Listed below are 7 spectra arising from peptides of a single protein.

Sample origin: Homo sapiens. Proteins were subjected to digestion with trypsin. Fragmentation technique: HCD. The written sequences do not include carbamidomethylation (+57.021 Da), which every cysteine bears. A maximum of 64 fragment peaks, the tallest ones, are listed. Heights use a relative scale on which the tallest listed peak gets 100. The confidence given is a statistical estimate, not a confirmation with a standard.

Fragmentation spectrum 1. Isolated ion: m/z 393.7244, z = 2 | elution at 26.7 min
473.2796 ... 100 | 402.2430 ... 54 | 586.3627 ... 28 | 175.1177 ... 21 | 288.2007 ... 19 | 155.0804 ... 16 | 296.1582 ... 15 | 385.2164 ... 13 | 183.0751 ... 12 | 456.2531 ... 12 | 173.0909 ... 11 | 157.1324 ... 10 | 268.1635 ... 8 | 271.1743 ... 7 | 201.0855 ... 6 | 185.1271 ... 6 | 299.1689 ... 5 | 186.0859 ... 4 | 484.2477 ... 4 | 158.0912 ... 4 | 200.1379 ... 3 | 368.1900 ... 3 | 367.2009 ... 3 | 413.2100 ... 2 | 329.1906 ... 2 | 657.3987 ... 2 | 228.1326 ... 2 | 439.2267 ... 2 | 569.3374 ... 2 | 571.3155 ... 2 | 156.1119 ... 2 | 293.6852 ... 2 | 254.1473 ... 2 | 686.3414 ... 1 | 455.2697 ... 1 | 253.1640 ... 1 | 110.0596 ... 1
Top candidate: EALANLR (confidence 99%)
Fragment ions:
157.13  internal AL-CO
158.09  y1-NH3
173.09  a2
175.12  y1
183.08  b2-H2O
185.13  internal AL
186.09  internal AN
200.14  internal NL-CO
201.09  b2
228.13  internal NL
271.17  y2-NH3
288.20  y2
293.69  y5++
296.16  b3-H2O
299.17  internal LAN
402.24  y3
455.27  y4-H2O
456.25  y4-NH3
473.28  y4
569.34  y5-NH3
586.36  y5
657.40  y6

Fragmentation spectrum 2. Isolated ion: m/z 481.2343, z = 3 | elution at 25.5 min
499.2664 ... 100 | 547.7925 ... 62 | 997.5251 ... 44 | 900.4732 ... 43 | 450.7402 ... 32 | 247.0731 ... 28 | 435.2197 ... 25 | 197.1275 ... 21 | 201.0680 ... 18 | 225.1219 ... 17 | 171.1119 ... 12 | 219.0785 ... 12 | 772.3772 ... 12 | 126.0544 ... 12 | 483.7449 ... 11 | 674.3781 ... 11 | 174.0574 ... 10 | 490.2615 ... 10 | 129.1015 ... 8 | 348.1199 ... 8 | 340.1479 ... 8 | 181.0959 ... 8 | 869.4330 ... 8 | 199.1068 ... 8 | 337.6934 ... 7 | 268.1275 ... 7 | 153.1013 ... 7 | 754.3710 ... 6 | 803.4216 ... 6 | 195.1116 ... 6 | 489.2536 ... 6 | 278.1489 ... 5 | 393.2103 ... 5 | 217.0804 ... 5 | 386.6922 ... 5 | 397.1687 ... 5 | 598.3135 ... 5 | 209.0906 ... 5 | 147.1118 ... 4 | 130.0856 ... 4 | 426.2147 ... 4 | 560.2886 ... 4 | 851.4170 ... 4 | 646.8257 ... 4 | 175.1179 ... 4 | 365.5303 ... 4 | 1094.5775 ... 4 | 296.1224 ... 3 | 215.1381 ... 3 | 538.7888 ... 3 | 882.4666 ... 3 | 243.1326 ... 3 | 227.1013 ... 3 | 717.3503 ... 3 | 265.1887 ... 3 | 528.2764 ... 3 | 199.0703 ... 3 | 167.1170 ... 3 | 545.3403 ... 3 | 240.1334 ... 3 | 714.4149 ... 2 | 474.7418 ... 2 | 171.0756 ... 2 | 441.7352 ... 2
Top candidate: MDTPPPEERLEK (confidence 99%)
Fragment ions:
129.10  y1-H2O
130.09  y1-NH3
147.11  y1
167.12  internal PP-CO
171.11  internal TP-CO
181.10  internal TP-H2O
195.11  internal PP
199.07  internal DT-H2O
199.11  internal TP
209.09  internal PE-H2O
215.14  internal LE-CO
217.08  internal DT
219.08  a2
225.12  internal LE-H2O
227.10  internal PE
243.13  internal LE
247.07  b2
337.69  y5++
348.12  b3
365.53  y9+++
393.21  y6-H2O++
441.74  y7-H2O++
450.74  y7++
490.26  y8-H2O++
499.27  y8++
528.28  internal EERL
538.79  y9-H2O++
545.34  y4
547.79  y9++
598.31  y10++
646.83  y11-H2O++
674.38  y5
754.37  internal PEERLE
803.42  y6
882.47  y7-H2O
900.47  y7
997.53  y8
1094.58  y9

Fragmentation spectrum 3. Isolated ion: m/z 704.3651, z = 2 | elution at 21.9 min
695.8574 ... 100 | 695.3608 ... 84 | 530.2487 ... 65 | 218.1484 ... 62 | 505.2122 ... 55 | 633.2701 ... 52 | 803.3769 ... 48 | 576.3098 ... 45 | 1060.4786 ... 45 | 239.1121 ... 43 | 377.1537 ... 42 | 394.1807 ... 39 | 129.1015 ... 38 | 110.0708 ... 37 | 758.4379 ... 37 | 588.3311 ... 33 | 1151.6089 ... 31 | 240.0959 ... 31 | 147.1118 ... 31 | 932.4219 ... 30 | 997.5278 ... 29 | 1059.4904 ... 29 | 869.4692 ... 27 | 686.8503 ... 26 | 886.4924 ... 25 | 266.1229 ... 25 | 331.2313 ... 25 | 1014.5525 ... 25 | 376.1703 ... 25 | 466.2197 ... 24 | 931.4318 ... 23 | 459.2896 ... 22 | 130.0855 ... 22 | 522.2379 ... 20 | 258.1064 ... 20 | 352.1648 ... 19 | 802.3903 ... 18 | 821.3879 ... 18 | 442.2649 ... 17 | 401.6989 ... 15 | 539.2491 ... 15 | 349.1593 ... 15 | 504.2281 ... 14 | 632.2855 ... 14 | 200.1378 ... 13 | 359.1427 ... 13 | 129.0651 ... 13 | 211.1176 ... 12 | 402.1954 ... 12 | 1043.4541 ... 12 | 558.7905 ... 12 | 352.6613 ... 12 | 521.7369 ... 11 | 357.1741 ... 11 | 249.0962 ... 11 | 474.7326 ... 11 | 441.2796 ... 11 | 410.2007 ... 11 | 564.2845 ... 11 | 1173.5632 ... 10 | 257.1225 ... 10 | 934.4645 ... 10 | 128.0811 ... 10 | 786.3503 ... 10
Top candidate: QQHQQAVEQIAK (confidence 99%)
Fragment ions:
110.07  Imm-H
129.10  y1-H2O
130.09  y1-NH3
147.11  y1
200.14  y2-H2O
218.15  y2
239.11  b2-H2O
240.10  b2-NH3
257.12  b2
258.11  internal EQ
266.12  internal QH
331.23  y3
352.16  b6-H2O++
357.17  internal VEQ
376.17  b3-H2O
377.15  b3-NH3
394.18  b3
401.70  b7-H2O++
441.28  y4-H2O
442.26  y4-NH3
459.29  y4
466.22  b8-H2O++
504.23  b4-H2O
505.21  b4-NH3
522.24  b4
530.25  b9-H2O++
539.25  b9++
576.31  y10++
588.33  y5
632.29  b5-H2O
633.27  b5-NH3
695.36  parent-H2O++
695.86  parent-NH3++
758.44  y7
802.39  b7-H2O
803.38  b7-NH3
869.47  y8-NH3
886.49  y8
931.43  b8-H2O
932.42  b8-NH3
997.53  y9-NH3
1014.55  y9
1059.49  b9-H2O
1060.48  b9-NH3
1151.61  y10
1173.56  b10-NH3

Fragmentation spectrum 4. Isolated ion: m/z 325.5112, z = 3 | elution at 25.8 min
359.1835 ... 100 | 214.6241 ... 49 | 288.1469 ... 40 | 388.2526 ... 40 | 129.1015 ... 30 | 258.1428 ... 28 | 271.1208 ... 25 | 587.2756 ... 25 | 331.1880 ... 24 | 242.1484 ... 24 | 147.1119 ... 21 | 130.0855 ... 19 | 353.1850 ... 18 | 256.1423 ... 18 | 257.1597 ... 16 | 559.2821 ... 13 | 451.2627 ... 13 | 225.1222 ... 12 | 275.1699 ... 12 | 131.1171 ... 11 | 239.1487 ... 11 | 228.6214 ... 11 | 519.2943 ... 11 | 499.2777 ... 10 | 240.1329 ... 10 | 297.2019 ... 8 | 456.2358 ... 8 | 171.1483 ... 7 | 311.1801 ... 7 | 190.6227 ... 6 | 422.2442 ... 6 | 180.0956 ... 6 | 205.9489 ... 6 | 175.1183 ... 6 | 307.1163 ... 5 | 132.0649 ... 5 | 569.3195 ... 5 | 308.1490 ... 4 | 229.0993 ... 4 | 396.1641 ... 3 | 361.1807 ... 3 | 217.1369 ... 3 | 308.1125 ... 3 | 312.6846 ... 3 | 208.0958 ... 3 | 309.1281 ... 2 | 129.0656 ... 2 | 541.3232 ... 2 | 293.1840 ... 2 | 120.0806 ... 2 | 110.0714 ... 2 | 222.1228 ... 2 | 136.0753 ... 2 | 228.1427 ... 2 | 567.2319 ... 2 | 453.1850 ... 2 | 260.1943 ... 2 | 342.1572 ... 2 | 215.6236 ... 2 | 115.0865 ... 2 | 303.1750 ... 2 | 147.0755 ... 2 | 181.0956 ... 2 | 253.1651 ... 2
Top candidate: MRAPMLQK (confidence 99%)
Fragment ions:
129.10  y1-H2O
130.09  y1-NH3
147.11  y1
180.10  b3++
228.14  internal RA
228.62  b4++
229.10  internal PM
242.15  internal LQ
257.16  y2-H2O
258.14  y2-NH3
271.12  b2-NH3
275.17  y2
288.15  b2
331.19  a3
342.16  b3-NH3
359.18  b3
388.25  y3
422.24  y7++
456.24  b4
519.29  y4
559.28  a5
587.28  b5

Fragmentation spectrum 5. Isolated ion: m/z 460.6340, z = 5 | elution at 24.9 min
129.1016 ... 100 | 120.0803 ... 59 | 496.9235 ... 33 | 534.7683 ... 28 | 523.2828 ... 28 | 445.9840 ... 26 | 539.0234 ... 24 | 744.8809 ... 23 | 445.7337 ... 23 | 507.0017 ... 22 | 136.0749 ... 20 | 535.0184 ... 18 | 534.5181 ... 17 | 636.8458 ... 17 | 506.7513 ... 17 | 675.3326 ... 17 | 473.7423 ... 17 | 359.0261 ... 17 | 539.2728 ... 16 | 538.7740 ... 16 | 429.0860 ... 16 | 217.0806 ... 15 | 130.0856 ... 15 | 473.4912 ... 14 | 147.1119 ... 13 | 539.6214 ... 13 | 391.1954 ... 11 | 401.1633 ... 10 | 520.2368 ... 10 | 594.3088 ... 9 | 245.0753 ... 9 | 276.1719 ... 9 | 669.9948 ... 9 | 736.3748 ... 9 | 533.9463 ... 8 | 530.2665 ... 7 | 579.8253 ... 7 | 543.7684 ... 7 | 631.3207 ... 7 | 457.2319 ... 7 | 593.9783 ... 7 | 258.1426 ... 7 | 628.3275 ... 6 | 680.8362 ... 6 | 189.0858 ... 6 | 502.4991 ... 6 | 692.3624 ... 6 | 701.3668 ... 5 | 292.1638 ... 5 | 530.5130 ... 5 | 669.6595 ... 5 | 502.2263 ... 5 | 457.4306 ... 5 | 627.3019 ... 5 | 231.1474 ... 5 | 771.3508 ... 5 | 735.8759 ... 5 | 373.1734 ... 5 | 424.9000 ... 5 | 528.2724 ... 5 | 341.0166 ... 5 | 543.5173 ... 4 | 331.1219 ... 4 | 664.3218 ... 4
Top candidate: FKDEYKSENIKLREENEK (confidence 99%)
Fragment ions:
120.08  Imm-F
129.10  y1-H2O
130.09  y1-NH3
136.07  Imm-Y
147.11  y1
189.09  internal SE-CO
217.08  internal SE
245.08  internal DE
258.14  y2-H2O
276.17  b2
292.16  internal YK
331.12  internal SEN
373.17  y3-NH3
391.20  b3
424.90  y10+++
457.23  parent-NH3^5
457.43  parent-NH3^5 M+1
496.92  y12+++
502.23  b4-H2O
520.24  b4
523.28  y8++
528.27  internal LREE
539.62  y13+++
579.83  y9++
593.98  y14+++
594.31  b14+++
628.33  y10-NH3++
636.85  y10++
675.33  b16+++
692.36  y11-H2O++
701.37  y11++
735.88  y12-H2O++
736.37  y12-NH3++
744.88  y12++

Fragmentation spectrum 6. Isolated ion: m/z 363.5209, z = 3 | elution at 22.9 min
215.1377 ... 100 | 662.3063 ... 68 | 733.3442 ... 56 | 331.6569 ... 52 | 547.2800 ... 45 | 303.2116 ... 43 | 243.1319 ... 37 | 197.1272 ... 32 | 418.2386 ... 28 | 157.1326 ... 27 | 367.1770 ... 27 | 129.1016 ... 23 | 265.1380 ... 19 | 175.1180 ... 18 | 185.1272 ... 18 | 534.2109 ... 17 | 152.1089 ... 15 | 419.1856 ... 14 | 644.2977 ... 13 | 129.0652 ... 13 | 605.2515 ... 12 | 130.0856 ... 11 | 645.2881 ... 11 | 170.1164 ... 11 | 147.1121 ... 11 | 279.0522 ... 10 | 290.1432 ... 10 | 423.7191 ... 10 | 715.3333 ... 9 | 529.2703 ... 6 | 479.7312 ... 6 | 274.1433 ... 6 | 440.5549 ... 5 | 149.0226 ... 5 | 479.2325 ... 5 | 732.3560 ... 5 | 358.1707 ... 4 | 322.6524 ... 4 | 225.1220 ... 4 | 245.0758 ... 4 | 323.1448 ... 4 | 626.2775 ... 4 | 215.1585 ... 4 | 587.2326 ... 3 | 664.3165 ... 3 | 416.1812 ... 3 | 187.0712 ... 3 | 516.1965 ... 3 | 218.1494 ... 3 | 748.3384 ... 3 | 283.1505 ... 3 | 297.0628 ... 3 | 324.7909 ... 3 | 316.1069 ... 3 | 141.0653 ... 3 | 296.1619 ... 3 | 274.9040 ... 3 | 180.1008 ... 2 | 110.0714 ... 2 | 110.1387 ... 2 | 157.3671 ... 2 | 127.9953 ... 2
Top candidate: LEIAN[Deamidated]EDRK (confidence 99%)
Fragment ions:
129.10  y1-H2O
130.09  y1-NH3
147.11  y1
152.11  y2++
157.13  internal IA-CO
185.13  internal IA
187.07  internal AN[Deamidated]
215.14  a2
225.12  b2-H2O
243.13  b2
245.08  internal N[Deamidated]E
265.14  y4-H2O++
274.14  y4++
303.21  y2
322.65  y5-H2O++
323.14  y5-NH3++
331.66  y5++
358.17  y6-H2O++
367.18  y6++
418.24  y3
423.72  y7++
479.23  y8-H2O++
529.27  y4-H2O
547.28  y4
644.30  y5-H2O
662.31  y5
715.33  y6-H2O
733.34  y6

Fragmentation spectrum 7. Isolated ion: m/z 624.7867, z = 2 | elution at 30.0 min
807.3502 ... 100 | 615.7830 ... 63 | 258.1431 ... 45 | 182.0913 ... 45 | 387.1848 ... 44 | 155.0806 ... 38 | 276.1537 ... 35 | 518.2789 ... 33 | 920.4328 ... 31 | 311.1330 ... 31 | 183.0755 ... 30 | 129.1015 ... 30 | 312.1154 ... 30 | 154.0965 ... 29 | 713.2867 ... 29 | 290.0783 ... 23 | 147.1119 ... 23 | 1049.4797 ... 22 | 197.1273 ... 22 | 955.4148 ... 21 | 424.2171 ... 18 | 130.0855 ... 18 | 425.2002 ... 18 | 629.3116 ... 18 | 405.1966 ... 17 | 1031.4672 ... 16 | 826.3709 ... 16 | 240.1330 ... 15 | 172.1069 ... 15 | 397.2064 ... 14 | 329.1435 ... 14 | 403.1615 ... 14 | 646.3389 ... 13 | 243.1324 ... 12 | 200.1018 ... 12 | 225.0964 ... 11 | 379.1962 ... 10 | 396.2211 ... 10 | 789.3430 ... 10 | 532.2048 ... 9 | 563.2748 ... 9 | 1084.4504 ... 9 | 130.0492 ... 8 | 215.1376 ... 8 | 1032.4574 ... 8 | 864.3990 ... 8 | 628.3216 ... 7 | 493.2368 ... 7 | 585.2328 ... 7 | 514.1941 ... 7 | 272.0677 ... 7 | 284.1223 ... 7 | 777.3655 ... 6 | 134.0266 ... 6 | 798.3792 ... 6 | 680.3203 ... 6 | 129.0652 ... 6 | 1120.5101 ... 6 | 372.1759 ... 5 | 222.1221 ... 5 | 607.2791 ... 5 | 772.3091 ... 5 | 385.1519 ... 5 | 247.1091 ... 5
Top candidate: QAEICQ[Deamidated]LEEK (confidence 99%)
Fragment ions:
129.10  y1-H2O
130.09  y1-NH3
147.11  y1
172.11  a2
182.09  b2-H2O
183.08  b2-NH3
200.10  b2
215.14  internal EI-CO
243.13  internal EI
258.14  y2-H2O
276.15  y2
290.08  internal CQ[Deamidated]
311.13  b3-H2O
312.12  b3-NH3
329.14  b3
372.18  internal Q[Deamidated]LE
385.15  internal EIC-H2O
387.18  y3-H2O
403.16  internal EIC
405.20  y3
424.22  b4-H2O
425.20  b4-NH3
518.28  y4
532.20  internal EICQ[Deamidated]
585.23  b5-NH3
615.78  parent-H2O++
629.31  y5-H2O
713.29  b6-H2O
789.34  y6-H2O
807.35  y6
826.37  b7-H2O
920.43  y7
955.41  b8-H2O
1031.47  y8-H2O
1032.46  y8-NH3
1049.48  y8
1084.45  b9-H2O
1120.51  y9

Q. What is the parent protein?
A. Coiled-coil domain-containing protein 89 (CCDC89, Q8N998).

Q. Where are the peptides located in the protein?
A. MRAPMLQK (1-8), MDTPPPEERLEK (14-25), EALANLR (47-53), FKDEYKSENIKLREENEK (139-156), QQHQQAVEQIAK (238-249), QAEICQLEEK (290-299), LEIANEDRK (300-308).

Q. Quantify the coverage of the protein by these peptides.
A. 76 of 374 residues (20%).